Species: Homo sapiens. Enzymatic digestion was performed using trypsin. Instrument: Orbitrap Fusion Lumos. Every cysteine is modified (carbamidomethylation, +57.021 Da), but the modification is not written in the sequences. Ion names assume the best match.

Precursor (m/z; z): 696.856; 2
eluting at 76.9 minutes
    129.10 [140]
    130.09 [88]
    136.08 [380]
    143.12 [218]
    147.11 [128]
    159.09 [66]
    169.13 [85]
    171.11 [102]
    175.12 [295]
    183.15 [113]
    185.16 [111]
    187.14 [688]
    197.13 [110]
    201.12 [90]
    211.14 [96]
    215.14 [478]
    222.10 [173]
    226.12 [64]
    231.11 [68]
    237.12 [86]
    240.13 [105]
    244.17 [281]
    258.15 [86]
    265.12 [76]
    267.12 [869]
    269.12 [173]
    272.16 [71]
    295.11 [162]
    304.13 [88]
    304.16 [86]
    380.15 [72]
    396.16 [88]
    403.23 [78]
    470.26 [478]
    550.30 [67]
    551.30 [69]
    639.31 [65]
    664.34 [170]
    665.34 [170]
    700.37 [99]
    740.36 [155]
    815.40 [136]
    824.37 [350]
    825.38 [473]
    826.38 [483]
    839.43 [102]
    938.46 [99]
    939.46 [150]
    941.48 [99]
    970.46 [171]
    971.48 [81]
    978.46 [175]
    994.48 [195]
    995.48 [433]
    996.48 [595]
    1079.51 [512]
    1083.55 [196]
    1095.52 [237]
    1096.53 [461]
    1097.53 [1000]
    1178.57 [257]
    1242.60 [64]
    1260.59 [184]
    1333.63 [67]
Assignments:
y1 +K: 147.11
y2 +P: 244.17
y4 +PE: 470.26
y6 +MV: 700.37
y7 +D: 815.40
y8 +Y: 978.46
y9 +T: 1079.51
y10 +V: 1178.57
b2 +TL: 215.14
y1-18: 129.10
y1-17: 130.09
b2-18: 197.13
a2: 187.14
int. TYD: 380.15
imm Y: 136.08
Interpretation: TLVTYDMVPEPK 0.99
Chemical formula: C63H101N13O20S
Theoretical neutral mass: 1391.7007 Da
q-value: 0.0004
Protein's organism: Homo sapiens
Cleavage: one end was not made by the enzyme